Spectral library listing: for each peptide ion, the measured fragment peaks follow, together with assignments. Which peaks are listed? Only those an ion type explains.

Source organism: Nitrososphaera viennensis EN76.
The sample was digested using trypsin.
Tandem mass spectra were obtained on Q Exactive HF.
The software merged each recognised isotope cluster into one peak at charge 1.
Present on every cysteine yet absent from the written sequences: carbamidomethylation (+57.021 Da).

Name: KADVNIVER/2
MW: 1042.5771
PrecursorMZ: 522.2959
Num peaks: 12
84.081 88 immonium K-NH3
101.108 10 a1
175.119 23 y1
183.113 6 b2-NH3
200.139 7 b2
403.229 6 y3
516.314 7 y4
630.357 27 y5
729.424 29 y6
844.452 54 y7
915.489 82 y8
1043.586 100 p
Conf.: high, 99%

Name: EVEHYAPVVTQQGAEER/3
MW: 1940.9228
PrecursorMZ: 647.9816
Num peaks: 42
158.092 3 y1-NH3
175.119 14 y1
201.123 8 a2
212.103 4 internal TQ-H2O
230.114 18 internal TQ
257.124 3 internal QQ
304.161 21 y2
336.158 6 y6-H2O(2+)
358.173 3 internal TQQ
415.193 3 y3-H2O
433.204 8 y3
451.205 3 y8-NH3(2+)
467.225 3 a4
477.208 5 b4-H2O
495.219 11 b4
501.208 3 internal EHYA
504.241 10 y4
561.263 100 y5
640.275 9 b5-H2O
658.283 29 b5
671.311 9 y6-H2O
672.295 26 y6-NH3
689.321 71 y6
701.324 3 a6
711.308 20 b6-H2O
729.320 96 b6
799.368 15 y7-H2O
800.354 20 y7-NH3
808.362 3 b7-H2O
817.380 37 y7
826.372 27 b7
897.441 9 a8
901.401 6 y8-NH3
907.432 15 b8-H2O
918.427 55 y8
925.441 81 b8
996.513 4 a9
1000.474 3 y9-NH3
1017.496 10 y9
1024.510 29 b9
1107.544 9 b10-H2O
1125.557 3 b10
Conf.: high, 99%

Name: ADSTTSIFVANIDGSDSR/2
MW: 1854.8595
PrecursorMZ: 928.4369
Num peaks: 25
175.119 3 y1
187.071 3 b2
256.092 2 b3-H2O
262.151 27 y2
274.103 3 b3
348.193 3 internal SIF
357.141 3 b4-H2O
375.150 2 b4
447.257 3 internal SIFV
458.189 4 b5-H2O
476.197 2 b5
521.232 32 y5
545.219 4 b6-H2O
563.231 2 b6
636.256 11 y6
658.301 4 b7-H2O
676.315 3 b7
749.342 5 y7
863.385 22 y8
934.422 61 y9
1033.491 47 y10
1180.562 100 y11
1293.643 20 y12
1380.678 13 y13
1481.722 8 y14
Conf.: high, 99%

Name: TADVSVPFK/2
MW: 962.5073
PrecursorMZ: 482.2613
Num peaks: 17
70.066 5 immonium P
72.081 17 immonium V
74.061 11 a1
84.081 20 immonium K-NH3
120.081 100 immonium F
129.102 12 y1-H2O
130.086 2 y1-NH3
145.097 31 a2
147.113 8 y1
173.092 13 b2
187.108 3 internal VS
217.134 2 internal PF-CO
245.128 3 internal PF
288.118 8 b3
391.234 30 y3
577.333 6 y5
676.400 3 y6
Conf.: high, 99%

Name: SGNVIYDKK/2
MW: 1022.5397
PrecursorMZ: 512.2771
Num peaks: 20
72.081 32 immonium V
84.081 30 immonium K-NH3
86.097 53 immonium L/I
87.056 59 immonium N
117.066 15 a2
129.102 57 y1-H2O
130.086 15 y1-NH3
145.061 37 b2
147.113 23 y1
257.197 11 y2-H2O
259.103 82 b3
275.207 52 y2
330.177 18 a4
358.172 26 b4
390.234 20 y3
454.227 9 b5-NH3
553.298 55 y4
634.321 13 b6
666.380 100 y5
765.450 35 y6
Conf.: high, 99%